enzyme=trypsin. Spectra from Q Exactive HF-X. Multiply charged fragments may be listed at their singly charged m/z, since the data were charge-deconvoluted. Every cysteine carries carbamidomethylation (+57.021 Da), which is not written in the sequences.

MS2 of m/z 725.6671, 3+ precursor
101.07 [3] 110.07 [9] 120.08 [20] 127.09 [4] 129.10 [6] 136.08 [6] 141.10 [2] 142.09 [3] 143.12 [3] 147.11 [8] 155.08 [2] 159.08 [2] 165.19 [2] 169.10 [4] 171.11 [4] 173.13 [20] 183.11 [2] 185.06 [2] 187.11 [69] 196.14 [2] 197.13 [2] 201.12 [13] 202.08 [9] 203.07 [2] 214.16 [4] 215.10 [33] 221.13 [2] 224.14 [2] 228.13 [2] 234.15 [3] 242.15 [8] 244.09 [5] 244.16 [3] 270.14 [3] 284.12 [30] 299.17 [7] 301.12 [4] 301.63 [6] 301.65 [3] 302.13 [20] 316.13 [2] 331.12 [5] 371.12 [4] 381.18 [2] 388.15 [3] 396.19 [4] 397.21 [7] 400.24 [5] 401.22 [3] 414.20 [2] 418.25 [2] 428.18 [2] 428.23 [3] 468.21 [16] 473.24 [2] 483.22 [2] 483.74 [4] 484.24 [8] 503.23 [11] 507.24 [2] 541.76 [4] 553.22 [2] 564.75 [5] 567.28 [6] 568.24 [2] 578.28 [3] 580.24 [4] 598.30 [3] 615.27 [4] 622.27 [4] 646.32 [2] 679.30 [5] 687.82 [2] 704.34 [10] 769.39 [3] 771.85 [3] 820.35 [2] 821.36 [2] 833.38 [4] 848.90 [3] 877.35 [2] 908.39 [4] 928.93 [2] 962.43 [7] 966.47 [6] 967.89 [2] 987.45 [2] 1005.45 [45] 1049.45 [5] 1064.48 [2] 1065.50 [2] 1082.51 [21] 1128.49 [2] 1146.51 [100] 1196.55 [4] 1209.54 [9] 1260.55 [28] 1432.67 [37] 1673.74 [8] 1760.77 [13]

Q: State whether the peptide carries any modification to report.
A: Yes, list oxidation on M18.

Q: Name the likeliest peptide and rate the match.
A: DVSLSNEGLNPSEEHVSM(ox)SK
ID confidence: almost certain
Lower-ranked matches: nothing close

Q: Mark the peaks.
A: 147.11 [y1], 234.15 [y2], 381.18 [y3], 468.21 [y4], 567.28 [y5], 704.34 [y6], 833.38 [y7], 962.43 [y8], 1049.45 [y9], 1146.51 [y10], 1260.55 [y11], 1673.74 [y15], 1760.77 [y16], 215.10 [b2], 302.13 [b3], 129.10 [y1-H2O], 769.39 [y7-CH4SO], 1082.51 [y10-CH4SO], 1128.49 [y10-H2O], 564.75 [y10-H2O 2+], 622.27 [y11-NH3 2+], 771.85 [y14-NH3 2+], 928.93 [y17-NH3 2+], 284.12 [b3-H2O], 397.21 [b4-H2O], 484.24 [b5-H2O], 1196.55 [b12-NH3], 187.11 [a2], 143.12 [GL-CO internal], 171.11 [GL internal], 173.13 [SL-CO internal], 183.11 [SL-H2O internal], 201.12 [SL internal], 202.08 [SN internal], 228.13 [LN internal], 244.09 [NE internal], 301.12 [NEG internal], 331.12 [SNE internal], 388.15 [SNEG internal], 414.20 [NEGL internal], 428.18 [NPSE internal], 580.24 [PSEEH internal], 679.30 [PSEEHV internal], 110.07 [immonium H]

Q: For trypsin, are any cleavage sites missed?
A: No missed cleavages.